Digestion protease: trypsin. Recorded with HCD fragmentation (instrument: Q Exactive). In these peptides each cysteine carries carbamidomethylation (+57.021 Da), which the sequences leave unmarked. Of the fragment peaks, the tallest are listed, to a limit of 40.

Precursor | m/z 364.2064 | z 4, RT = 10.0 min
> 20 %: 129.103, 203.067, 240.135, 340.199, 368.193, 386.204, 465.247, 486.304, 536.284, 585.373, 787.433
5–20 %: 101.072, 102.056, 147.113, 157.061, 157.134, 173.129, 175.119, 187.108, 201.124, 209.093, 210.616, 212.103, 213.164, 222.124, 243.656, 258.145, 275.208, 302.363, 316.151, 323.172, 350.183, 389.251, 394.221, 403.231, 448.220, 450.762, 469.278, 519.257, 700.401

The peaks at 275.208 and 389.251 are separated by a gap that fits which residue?
The step is 114.043; asparagine (N) has residue mass 114.043 and matches it.

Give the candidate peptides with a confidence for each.
1) EKQPAISDVPNKK (99%)

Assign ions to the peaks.
486.304 is y4, 787.433 is y7, 368.193 is b3-H2O, 465.247 is b4-H2O, 386.204 is b3, 585.373 is y5, 129.103 is y1-H2O, 240.135 is b2-H2O, 340.199 is internal PNK, 536.284 is b5-H2O, 203.067 is internal SD, 700.401 is y6, 173.129 is internal IS-CO, 212.103 is internal PN, 394.221 is y7++, 101.072 is imm. Q, 275.208 is y2, 201.124 is internal IS, 316.151 is internal ISD, 243.656 is y4++, 258.145 is b2, 450.762 is y8++, 102.056 is a1, 147.113 is y1, 389.251 is y3, 469.278 is y4-NH3

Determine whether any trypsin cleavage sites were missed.
Total missed: 2 (after K2 and K12).

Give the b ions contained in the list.
b2 and b3.

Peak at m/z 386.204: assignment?
m/z 386.204 corresponds to b3, i.e. the first 3 residues (EKQ), charge 1+.